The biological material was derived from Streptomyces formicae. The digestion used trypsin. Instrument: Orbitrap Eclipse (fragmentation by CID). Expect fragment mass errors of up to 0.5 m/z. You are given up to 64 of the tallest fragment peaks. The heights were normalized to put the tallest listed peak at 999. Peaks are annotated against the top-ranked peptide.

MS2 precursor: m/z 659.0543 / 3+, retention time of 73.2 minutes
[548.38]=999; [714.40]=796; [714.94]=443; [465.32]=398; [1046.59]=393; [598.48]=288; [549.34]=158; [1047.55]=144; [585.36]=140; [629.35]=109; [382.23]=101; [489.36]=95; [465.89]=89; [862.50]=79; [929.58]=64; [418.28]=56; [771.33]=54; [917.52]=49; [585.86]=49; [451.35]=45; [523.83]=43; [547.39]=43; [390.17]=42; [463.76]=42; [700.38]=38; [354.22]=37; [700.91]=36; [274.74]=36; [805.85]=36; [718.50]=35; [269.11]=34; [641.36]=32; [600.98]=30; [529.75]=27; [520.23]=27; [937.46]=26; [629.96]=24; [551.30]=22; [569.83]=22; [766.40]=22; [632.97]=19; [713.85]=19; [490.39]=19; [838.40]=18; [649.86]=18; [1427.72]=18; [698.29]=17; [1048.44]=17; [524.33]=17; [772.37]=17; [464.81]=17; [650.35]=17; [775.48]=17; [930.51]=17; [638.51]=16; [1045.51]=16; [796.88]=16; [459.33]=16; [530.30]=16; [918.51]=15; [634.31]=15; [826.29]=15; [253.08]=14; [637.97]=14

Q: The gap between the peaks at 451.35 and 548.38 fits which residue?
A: gap=97.03; residue=proline (P); residue mass=97.05

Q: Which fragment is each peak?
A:
ion	m/z
y1 +K[TMTpro]	451.35
y2 +P	548.38
y2²⁺	274.74
y4 +GL	718.50
y7 +PGG	929.58
y7²⁺	465.32
y8²⁺ +E	529.75
b1 +[TMTpro]-L	418.28
b2 +A	489.36
b6	917.52
b7 +E	1046.59
b7²⁺	523.83
b9²⁺ +PG	600.98
b10²⁺ +G	629.35
b12²⁺ +GL	714.40
y4-H2O	700.38
b2 iso1	490.39
y2 iso1	549.34
b6 iso1	918.51
y7 iso1	930.51
b7 iso1	1047.55

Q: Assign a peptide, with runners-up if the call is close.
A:
* [TMTpro]-LAPAPYEPGGGLPK[TMTpro] (high)

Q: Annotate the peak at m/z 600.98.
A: mz=600.98; ion=b9²⁺; description=the first 9 residues (LAPAPYEPG), charge 2+